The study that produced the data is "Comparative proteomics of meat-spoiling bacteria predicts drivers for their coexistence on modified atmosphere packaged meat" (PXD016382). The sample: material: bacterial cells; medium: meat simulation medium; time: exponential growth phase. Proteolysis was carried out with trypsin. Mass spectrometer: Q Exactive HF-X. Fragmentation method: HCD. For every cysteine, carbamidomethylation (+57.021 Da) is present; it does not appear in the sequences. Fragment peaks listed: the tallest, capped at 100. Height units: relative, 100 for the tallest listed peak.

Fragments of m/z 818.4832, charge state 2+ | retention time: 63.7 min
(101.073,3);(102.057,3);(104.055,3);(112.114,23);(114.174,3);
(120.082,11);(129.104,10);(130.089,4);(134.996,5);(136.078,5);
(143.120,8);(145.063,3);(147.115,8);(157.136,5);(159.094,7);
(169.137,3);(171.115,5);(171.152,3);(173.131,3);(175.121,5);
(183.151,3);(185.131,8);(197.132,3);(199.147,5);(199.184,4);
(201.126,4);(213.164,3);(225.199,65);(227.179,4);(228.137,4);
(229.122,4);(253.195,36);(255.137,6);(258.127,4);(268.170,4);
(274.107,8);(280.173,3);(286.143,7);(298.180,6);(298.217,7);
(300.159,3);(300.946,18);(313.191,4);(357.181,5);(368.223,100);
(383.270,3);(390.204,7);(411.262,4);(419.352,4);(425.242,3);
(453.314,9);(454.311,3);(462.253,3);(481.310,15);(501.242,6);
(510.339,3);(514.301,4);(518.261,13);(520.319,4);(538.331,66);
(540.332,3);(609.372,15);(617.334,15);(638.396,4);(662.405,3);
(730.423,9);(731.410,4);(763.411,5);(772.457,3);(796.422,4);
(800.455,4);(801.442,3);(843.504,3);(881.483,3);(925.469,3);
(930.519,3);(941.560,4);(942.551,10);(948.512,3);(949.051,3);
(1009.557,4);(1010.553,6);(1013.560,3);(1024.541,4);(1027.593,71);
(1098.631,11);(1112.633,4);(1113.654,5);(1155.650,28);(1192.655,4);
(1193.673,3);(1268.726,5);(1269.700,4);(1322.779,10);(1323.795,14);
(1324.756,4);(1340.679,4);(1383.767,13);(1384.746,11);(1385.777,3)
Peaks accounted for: y1 147.12, y3 390.20, y4 518.26, y5 617.33, y6 730.42, y7 843.50, y9 1027.59, y9^2 514.30, y10 1098.63, y11 1155.65, y13 1383.77, b2 253.20, b3 368.22, b4 481.31, b5 538.33, b6 609.37, y1-H2O 129.10, y1-NH3 130.09, y4-NH3 501.24, b5-H2O 520.32, a1 112.11, a2 225.20, a4 453.31, a5 510.34, int(LG-CO) 143.12, int(LG) 171.12, int(SI-CO) 173.13, int(II-CO) 199.18, int(SI) 201.13, int(IV) 213.16, int(II) 227.18, int(VQ) 228.14, int(LD) 229.12, int(DLG) 286.14, int(PSI) 298.18, int(DLGA) 357.18, int(IIVQ) 454.31, int(PSIIVQ) 638.40, imm Q 101.07, imm E 102.06
Possible peptides: {"(+26.02)-LLDLGAPSIIVQNEK": "strong"}
PTMs: an acetaldehyde adduct on the N-terminus
Monoisotopic mass: 1634.9243 Da
Mass error: +16.8 ppm
Matched intensity: 68%
Cleavages seen: 11 of 14
Protein: DNA-directed RNA polymerase subunit beta' (rpoC, P77839)
Residues: 271-285